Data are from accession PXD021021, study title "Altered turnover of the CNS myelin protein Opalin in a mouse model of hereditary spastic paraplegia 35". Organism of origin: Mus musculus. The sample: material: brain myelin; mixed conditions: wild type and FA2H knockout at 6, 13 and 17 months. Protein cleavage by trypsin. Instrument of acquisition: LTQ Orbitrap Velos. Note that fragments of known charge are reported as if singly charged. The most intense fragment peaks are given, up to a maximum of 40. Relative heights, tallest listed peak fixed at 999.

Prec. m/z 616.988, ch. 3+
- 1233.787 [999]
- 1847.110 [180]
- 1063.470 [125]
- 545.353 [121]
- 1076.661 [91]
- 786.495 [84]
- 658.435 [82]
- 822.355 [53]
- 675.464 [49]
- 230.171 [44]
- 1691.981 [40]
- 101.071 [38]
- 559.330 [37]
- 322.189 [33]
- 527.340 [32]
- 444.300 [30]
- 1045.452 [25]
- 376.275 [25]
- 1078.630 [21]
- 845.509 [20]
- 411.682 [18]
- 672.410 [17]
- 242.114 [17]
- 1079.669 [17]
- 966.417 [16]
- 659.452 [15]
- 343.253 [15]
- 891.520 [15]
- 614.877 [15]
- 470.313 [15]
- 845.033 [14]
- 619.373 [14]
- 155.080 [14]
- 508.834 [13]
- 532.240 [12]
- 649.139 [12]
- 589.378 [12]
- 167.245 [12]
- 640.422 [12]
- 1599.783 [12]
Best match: (+229.16)-TITLQPGSPC(+71.04)NDFR
Reliability: firm
Runners-up: -
Calculated monoisotopic mass: 1847.9403 Da
Matched intensity: 31%
Bond coverage: 7 of 13
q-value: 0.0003
Species: Mus musculus
Residues whose order the peaks leave open: T1-I2, G7-S8, P9-D12, F13-R14
Annotation: 101.07 = Imm-Q | 230.17 = intact tag | 242.11 = int. PGS | 322.19 = y2 | 411.68 = y6++ | 444.30 = b2 | 527.34 = b3-H2O | 532.24 = y9++ | 545.35 = b3 | 640.42 = b4-H2O | 658.44 = b4 | 786.50 = b5 | 822.36 = y6 | 966.42 = y8 | 1045.45 = y9-H2O | 1063.47 = y9